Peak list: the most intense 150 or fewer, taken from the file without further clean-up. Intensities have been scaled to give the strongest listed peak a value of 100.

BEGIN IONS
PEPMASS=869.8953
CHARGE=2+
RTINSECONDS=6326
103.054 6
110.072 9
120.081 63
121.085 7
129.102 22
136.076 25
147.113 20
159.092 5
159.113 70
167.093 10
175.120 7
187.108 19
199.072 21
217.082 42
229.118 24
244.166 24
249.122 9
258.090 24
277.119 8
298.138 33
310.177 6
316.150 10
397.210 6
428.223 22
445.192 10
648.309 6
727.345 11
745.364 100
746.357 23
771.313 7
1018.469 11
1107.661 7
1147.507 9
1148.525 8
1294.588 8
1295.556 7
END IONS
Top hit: DTVEFEC(cam)IPGYH(cam)SK [0.75]
Neutral mass: 1737.776 Da
Peak identities:
147.113	y1
428.223	y3
648.309	y5
745.364	y6
1018.469	y8
1294.588	y10
217.082	b2
316.150	b3
445.192	b4
129.102	y1-H2O
727.345	y6-H2O
199.072	b2-H2O
298.138	b3-H2O
229.118	int VE
249.122	int EF-CO
277.119	int EF
110.072	immonium H
120.081	immonium F
136.076	immonium Y
121.085	immonium F iso1

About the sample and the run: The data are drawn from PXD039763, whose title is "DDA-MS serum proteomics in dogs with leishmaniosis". Sample: Canis lupus familiaris. Serum from healthy and Leishmania-infected dogs was pooled and processed by enrichment and fractionation to build a DDA spectral library for later SWATH-MS. Experimental condition: material: serum; extract: SCX elution 100 mM NH4HCO3. Protease: trypsin. MS instrument: Q Exactive.